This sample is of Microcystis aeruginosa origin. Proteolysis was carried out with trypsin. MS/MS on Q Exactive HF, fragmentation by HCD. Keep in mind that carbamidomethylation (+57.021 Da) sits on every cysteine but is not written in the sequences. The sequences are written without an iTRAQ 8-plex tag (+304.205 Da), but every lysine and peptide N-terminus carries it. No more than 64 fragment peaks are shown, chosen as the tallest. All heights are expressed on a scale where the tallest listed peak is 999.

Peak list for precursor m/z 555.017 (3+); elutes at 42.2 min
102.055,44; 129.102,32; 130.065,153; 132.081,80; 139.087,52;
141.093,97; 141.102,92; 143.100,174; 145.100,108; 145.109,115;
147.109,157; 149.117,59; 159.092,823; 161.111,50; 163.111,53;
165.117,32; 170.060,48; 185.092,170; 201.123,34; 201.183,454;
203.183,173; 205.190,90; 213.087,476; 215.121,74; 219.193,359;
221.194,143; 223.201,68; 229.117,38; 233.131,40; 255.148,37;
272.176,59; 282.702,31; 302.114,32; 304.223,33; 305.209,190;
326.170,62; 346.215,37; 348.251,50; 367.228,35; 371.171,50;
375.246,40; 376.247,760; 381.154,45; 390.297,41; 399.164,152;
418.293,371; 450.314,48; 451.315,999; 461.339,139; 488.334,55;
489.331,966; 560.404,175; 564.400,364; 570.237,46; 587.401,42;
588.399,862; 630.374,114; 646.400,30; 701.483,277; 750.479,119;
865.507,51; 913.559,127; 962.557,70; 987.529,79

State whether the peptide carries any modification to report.
None.

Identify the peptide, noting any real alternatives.
1) ALVLPDWLK | firm

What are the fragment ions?
159.092	immonium W
185.092	PD-CO internal
213.087	PD internal
282.702	y2²⁺
302.114	DW internal
305.209	cleaved tag
326.170	LPD internal
348.251	a1
367.228	y3-NH3²⁺
376.247	b1
399.164	PDW internal
451.315	y1
461.339	a2
489.331	b2
560.404	a3
564.400	y2
588.399	b3
701.483	b4
750.479	y3
865.507	y4
913.559	b6
962.557	y5